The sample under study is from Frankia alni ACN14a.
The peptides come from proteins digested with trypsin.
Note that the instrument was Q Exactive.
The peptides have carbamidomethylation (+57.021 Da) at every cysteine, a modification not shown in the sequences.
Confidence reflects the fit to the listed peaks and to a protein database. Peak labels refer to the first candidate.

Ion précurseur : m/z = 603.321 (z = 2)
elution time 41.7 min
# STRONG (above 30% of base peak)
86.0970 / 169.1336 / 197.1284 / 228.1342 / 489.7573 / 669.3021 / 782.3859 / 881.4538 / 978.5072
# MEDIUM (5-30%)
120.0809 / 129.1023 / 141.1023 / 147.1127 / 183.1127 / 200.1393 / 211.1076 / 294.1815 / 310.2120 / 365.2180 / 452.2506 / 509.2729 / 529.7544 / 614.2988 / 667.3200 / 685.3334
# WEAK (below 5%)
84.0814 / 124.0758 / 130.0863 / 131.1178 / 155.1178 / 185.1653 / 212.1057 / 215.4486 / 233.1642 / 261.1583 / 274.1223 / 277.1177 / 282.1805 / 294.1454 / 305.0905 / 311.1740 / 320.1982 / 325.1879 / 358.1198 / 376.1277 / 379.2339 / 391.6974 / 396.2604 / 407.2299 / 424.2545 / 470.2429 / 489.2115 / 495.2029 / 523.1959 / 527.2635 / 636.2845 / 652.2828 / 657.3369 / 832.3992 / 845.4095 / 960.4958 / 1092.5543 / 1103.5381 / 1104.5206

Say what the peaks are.
* 147.1127 = y1+ +K
* 294.1815 = y2+ +F
* 365.2180 = y3+ +A
* 452.2506 = y4+ +S
* 509.2729 = y5+ +G
* 669.3021 = y6+ +C
* 782.3859 = y7+ +L
* 391.6974 = y7++
* 881.4538 = y8+ +V
* 978.5072 = y9+ +P
* 489.7573 = y9++
* 1092.5543 = y10+ +N
* 228.1342 = b2+ +IN
* 325.1879 = b3+ +P
* 424.2545 = b4+ +V
* 129.1023 = y1-H2O+
* 130.0863 = y1-NH3+
* 960.4958 = y9-H2O+
* 211.1076 = b2-NH3+
* 407.2299 = b4-NH3+
* 200.1393 = a2+
* 396.2604 = a4+
* 169.1336 = int PV-CO
* 197.1284 = int PV
* 274.1223 = int LC
* 305.0905 = int CGS
* 310.2120 = int PVL
* 311.1740 = int NPV
* 376.1277 = int CGSA
* 470.2429 = int PVLC
* 527.2635 = int PVLCG
* 614.2988 = int PVLCGS
* 84.0814 = imm K-NH3
* 86.0970 = imm L/I
* 120.0809 = imm F

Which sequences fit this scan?
INPVLCGSAFK
Confidence: very strong

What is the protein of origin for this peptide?
Elongation factor G (fusA, Q0RRS4), residues 256 to 266.